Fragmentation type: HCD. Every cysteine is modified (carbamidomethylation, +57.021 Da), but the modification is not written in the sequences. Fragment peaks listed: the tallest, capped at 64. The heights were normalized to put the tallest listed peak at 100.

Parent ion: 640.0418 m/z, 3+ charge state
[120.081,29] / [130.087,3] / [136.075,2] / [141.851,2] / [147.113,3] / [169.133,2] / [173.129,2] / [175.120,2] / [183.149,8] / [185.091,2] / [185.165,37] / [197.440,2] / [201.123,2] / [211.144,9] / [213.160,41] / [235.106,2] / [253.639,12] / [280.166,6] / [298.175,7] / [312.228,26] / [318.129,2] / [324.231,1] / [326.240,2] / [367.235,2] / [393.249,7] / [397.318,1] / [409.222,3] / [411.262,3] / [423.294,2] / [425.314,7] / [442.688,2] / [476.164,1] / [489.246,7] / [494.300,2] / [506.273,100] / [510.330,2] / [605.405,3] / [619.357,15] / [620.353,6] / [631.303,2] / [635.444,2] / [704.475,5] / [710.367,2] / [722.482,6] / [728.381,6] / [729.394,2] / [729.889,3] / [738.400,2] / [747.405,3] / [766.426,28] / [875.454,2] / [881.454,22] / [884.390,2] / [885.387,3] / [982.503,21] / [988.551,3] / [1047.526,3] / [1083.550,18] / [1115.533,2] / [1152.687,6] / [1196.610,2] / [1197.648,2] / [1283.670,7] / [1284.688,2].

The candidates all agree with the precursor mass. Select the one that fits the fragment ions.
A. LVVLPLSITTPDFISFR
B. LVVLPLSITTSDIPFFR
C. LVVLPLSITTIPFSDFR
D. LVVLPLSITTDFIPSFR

The peptide is LVVLPLSITTDFIPSFR (D).

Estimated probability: 0.99
Identified fragments: 506.273 y4, 213.160 b2, 185.165 a2, 120.081 imm(F), 766.426 y6, 312.228 b3, 881.454 y7, 982.503 y8, 1083.550 y9, 619.357 y5, 253.639 y4^2+, 211.144 int(LP), 183.149 int(LP-CO), 298.175 int(PLS), 1283.670 y11, 489.246 y4-NH3, 425.314 b4, 280.166 int(PLS-H2O), 722.482 b7, 1152.687 b11, 704.475 b7-H2O, 409.222 y3, 747.405 y13^2+, 411.262 int(LPLS), 738.400 y13-H2O^2+, 235.106 int(SF), 318.129 int(TTD), 175.120 y1, 423.294 int(VLPL), 173.129 int(LS-CO), 201.123 int(LS), 635.444 b6, 185.091 int(PS), 397.318 a4, 324.231 int(LPL)